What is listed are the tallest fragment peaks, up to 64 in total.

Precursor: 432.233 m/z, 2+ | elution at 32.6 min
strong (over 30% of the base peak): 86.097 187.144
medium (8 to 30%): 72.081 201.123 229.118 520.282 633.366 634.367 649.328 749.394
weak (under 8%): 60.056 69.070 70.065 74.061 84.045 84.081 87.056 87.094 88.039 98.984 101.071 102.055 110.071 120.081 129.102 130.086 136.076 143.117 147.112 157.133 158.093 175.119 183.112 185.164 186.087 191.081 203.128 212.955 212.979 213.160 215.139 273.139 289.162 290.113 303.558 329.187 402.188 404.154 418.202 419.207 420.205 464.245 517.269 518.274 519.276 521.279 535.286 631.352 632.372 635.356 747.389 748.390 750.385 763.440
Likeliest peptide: none found
Measured neutral mass: 862.451 Da

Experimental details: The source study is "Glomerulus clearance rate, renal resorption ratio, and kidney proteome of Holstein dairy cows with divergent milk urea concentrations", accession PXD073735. Sample source (organism): Bos taurus. Conditions of this sample: strain: German Holstein; material: kidney cortex and medulla; medium: total mixed ration, 15% crude protein. For digestion, trypsin was used. Mass spectrometer used: Q Exactive HF.